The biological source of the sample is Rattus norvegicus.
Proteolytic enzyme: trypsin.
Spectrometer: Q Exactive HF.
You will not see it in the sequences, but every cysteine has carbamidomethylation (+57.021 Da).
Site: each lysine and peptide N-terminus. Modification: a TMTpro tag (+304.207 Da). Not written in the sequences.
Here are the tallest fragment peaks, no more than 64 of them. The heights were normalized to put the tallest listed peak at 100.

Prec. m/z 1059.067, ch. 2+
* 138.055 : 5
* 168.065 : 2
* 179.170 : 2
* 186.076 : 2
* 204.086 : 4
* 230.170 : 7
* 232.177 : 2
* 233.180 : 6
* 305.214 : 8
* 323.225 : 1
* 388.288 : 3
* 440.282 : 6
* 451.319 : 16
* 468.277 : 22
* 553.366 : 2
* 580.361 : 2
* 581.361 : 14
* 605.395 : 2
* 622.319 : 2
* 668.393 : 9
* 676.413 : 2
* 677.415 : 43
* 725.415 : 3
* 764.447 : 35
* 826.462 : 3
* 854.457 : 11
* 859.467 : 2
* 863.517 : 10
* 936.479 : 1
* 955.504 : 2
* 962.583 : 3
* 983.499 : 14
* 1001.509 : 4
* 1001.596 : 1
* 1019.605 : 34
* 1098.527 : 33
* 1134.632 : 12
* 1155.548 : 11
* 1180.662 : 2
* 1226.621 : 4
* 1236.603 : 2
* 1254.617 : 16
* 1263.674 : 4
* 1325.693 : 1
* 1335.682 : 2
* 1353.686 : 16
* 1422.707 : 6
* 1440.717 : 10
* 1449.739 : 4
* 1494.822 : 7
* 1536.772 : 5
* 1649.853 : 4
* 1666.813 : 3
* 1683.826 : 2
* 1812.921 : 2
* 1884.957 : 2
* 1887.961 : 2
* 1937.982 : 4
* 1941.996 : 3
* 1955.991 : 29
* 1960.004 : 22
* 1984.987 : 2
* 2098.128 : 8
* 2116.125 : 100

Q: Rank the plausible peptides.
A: YLSGEEN(deam)GVVSPEK
Certainty: very strong
Runners-up: nothing close

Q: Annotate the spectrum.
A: 305.214 -> intact tag, 440.282 -> a1, 451.319 -> y1, 468.277 -> b1, 553.366 -> a2, 580.361 -> y2, 581.361 -> b2, 668.393 -> b3, 677.415 -> y3, 725.415 -> b4, 764.447 -> y4, 826.462 -> a5, 854.457 -> b5, 863.517 -> y5, 955.504 -> a6, 962.583 -> y6, 983.499 -> b6, 1001.596 -> y7-H2O, 1019.605 -> y7, 1098.527 -> b7, 1134.632 -> y8, 1155.548 -> b8, 1226.621 -> a9, 1236.603 -> b9-H2O, 1254.617 -> b9, 1263.674 -> y9, 1325.693 -> a10, 1335.682 -> b10-H2O, 1353.686 -> b10, 1422.707 -> b11-H2O, 1440.717 -> b11, 1449.739 -> y11, 1536.772 -> y12, 1649.853 -> y13, 1666.813 -> b13

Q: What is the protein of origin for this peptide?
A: 1-phosphatidylinositol 4,5-bisphosphate phosphodiesterase beta-1 (Plcb1, P10687), residues 298 to 311.

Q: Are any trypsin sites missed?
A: The peptide contains none.